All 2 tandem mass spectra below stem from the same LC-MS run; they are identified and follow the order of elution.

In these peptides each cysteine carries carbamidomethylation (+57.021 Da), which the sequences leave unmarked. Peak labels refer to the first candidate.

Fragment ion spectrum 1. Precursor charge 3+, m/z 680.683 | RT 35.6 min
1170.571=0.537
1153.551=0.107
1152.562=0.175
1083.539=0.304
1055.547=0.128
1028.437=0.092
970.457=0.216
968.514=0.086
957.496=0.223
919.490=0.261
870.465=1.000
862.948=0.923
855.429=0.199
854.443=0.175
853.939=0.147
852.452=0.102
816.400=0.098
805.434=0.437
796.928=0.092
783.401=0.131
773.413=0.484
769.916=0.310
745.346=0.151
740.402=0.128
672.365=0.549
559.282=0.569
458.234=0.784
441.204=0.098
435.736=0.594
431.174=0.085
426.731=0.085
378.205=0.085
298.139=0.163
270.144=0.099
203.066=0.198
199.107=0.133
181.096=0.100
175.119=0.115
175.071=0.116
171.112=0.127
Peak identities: 870.47 = y8, 862.95 = y17++, 458.23 = y4, 435.74 = y8++, 559.28 = y5, 672.37 = y6, 1170.57 = b12, 773.41 = y7, 805.43 = y16++, 769.92 = y15++, 1083.54 = b11, 919.49 = y18++, 957.50 = y9, 970.46 = b10, 203.07 = b2, 854.44 = y17-H2O++ M+1, 1152.56 = b12-H2O, 298.14 = b3-H2O, 745.35 = b7, 853.94 = y17-H2O++, 199.11 = internal PT, 1055.55 = a11, 171.11 = internal GL, 175.07 = a2, 175.12 = y1, 1153.55 = b12-NH3, 852.45 = y8-H2O, 181.10 = y3++, 441.20 = y4-NH3, 796.93 = y16-NH3++, 426.73 = y8-H2O++, 378.21 = y7-H2O++, 431.17 = b4
Plausible peptides:
* N[Deamidated]SLDASRPAGLSPTLTPGER (99%)
Mods: deamidation on N1

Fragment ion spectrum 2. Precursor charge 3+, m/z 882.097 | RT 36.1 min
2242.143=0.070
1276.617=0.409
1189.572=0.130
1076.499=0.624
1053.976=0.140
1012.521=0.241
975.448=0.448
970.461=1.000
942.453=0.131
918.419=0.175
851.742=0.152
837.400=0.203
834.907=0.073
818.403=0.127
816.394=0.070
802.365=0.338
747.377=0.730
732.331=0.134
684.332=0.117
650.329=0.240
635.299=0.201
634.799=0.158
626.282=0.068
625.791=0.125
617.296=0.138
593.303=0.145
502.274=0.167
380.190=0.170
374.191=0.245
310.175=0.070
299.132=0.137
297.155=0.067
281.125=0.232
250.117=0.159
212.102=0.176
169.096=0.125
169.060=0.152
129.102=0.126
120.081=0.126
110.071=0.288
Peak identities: 1076.50 = y10, 975.45 = y9, 1276.62 = y12, 110.07 = immonium H, 281.13 = internal PNS-H2O, 837.40 = y16++, 635.30 = b11++, 918.42 = y8, 380.19 = internal PAPN, 502.27 = y4, 617.30 = y5, 299.13 = internal PNS, 732.33 = y6, 1189.57 = y11, 120.08 = immonium F, 129.10 = y1-H2O, 626.28 = b11-H2O++
Plausible peptides:
* [Acetyl]-NYKEPEPAPNSVSITGSVDDHFAK (90%)
Mods: acetylation on the N-terminus

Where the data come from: Source species: Homo sapiens. The proteins were cleaved with trypsin. Fragmentation method: HCD.